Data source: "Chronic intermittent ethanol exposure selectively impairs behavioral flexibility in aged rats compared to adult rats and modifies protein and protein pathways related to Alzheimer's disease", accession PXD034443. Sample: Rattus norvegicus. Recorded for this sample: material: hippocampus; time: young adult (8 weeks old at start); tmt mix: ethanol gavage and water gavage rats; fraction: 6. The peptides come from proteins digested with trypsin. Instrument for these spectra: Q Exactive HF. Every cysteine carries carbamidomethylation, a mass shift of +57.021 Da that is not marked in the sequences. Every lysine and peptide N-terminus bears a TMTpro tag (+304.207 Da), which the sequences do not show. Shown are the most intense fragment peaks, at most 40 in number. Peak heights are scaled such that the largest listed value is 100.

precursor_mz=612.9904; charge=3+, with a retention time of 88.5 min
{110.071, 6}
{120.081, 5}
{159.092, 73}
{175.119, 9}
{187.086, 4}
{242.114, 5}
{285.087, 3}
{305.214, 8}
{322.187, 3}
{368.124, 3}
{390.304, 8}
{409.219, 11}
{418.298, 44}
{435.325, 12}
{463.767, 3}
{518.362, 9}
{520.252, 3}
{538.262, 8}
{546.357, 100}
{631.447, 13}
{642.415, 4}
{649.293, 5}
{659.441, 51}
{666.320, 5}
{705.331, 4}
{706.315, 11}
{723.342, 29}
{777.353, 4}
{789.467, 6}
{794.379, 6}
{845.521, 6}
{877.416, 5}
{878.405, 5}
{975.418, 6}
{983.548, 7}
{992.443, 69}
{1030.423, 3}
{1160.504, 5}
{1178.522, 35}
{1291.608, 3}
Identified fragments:
* 175.119 = y1 +R
* 322.187 = y2 +F
* 409.219 = y3 +S
* 538.262 = y4 +E
* 666.320 = y5 +Q
* 723.342 = y6 +G
* 794.379 = y7 +A
* 877.416 = y8 +T[Dehydrated]
* 992.443 = y9 +D
* 1178.522 = y10 +W
* 1291.608 = y11 +I
* 418.298 = b1 +L
* 546.357 = b2 +Q
* 659.441 = b3 +I
* 845.521 = b4 +W
* 520.252 = y4-H2O
* 649.293 = y5-NH3
* 705.331 = y6-H2O
* 706.315 = y6-NH3
* 777.353 = y7-NH3
* 975.418 = y9-NH3
* 1160.504 = y10-H2O
* 642.415 = b3-NH3
* 390.304 = a1
* 518.362 = a2
* 631.447 = a3
* 120.081 = immonium F
* 159.092 = immonium W
* 305.214 = whole tag
Possible peptides:
1. LQIWDT[Dehydrated]AGQESFR (favoured)
2. LQIWD[Dehydrated]TAGQESFR (outside chance)
The site of the modification is ambiguous.